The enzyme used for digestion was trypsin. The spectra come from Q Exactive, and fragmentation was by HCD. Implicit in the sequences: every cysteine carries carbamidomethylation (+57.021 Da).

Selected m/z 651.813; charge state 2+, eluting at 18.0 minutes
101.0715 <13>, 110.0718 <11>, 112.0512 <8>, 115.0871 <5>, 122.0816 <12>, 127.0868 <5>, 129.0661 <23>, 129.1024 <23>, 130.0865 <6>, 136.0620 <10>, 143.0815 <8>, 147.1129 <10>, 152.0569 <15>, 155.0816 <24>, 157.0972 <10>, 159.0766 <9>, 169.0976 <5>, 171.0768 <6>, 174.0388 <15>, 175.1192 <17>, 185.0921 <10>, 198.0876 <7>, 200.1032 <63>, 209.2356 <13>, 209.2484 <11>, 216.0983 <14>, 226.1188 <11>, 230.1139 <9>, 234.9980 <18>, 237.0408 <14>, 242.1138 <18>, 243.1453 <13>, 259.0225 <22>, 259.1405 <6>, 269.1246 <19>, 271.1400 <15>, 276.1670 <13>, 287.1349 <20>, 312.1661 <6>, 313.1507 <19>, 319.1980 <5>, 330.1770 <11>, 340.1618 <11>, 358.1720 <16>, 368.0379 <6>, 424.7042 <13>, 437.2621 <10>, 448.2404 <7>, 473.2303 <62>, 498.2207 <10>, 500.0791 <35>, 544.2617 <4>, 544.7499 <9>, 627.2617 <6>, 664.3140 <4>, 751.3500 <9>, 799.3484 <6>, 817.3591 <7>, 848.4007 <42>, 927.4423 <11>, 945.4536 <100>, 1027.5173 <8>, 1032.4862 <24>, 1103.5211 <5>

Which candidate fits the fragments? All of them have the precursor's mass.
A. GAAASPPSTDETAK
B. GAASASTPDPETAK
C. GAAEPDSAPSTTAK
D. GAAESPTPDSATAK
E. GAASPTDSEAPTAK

Answer: A, GAAASPPSTDETAK. Ion types: b and y; matched: 15 for A, 10 for B, 5 for C, 5 for D and 6 for E.

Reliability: 0.99
Ion assignments: [(147.1129, "y1"), (319.1980, "y3"), (448.2404, "y4"), (664.3140, "y6"), (751.3500, "y7"), (848.4007, "y8"), (424.7042, "y8^2+"), (945.4536, "y9"), (473.2303, "y9^2+"), (1032.4862, "y10"), (1103.5211, "y11"), (129.0661, "b2"), (200.1032, "b3"), (271.1400, "b4"), (358.1720, "b5"), (129.1024, "y1-H2O"), (130.0865, "y1-NH3"), (927.4423, "y9-H2O"), (340.1618, "b5-H2O"), (101.0715, "a2"), (243.1453, "a4"), (330.1770, "a5"), (115.0871, "internal-AA-CO"), (143.0815, "internal-AA"), (157.0972, "internal-SP-CO"), (159.0766, "internal-AS"), (185.0921, "internal-SP"), (230.1139, "internal-AAS"), (498.2207, "internal-PPSTD"), (627.2617, "internal-PPSTDE")]